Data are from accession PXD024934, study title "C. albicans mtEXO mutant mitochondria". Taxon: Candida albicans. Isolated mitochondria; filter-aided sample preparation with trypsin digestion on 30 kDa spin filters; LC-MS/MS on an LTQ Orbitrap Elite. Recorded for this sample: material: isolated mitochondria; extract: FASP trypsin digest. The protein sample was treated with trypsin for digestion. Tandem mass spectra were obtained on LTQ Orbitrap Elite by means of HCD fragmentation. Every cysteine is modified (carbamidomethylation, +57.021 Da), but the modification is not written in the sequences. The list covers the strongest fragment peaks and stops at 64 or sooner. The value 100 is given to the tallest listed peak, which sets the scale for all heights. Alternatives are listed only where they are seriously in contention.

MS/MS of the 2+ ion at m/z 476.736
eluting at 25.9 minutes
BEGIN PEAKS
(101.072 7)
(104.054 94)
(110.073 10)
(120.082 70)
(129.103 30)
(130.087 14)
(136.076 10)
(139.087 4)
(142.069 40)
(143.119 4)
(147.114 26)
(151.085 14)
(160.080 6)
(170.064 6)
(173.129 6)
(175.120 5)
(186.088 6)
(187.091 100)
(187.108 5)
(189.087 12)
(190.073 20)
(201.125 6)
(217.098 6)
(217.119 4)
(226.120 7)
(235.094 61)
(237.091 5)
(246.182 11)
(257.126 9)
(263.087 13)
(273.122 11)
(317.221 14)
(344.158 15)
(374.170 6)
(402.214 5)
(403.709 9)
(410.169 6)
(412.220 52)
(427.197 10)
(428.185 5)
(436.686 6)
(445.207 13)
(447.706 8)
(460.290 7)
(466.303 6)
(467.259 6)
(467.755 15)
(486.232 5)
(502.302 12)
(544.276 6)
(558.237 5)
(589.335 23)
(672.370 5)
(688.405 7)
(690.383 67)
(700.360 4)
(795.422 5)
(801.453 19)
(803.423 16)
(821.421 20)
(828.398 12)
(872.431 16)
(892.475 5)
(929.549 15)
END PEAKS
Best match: MMTSGQAVK 0.99
Modified residues: none
Theoretical neutral mass: 951.4518 Da
Intensity explained: 44%
Cleavages seen: 7 of 8
Organism: Candida albicans
Observed mass: 951.457 Da
Residues the ladder does not order: G5-Q6
Fragment ions: 104.054 [imm M] | 690.383 [y7] | 235.094 [a2] | 129.103 [y1-H2O] | 147.114 [y1] | 589.335 [y6] | 821.421 [y8] | 803.423 [y8-H2O] | 344.158 [int(SGQA)] | 317.221 [y3] | 130.087 [y1-NH3] | 263.087 [b2] | 502.302 [y5] | 273.122 [int(SGQ)] | 246.182 [y2] | 257.126 [int(GQA)] | 101.072 [imm Q] | 374.170 [int(TSGQ)] | 672.370 [y7-H2O] | 402.214 [y8-H2O++]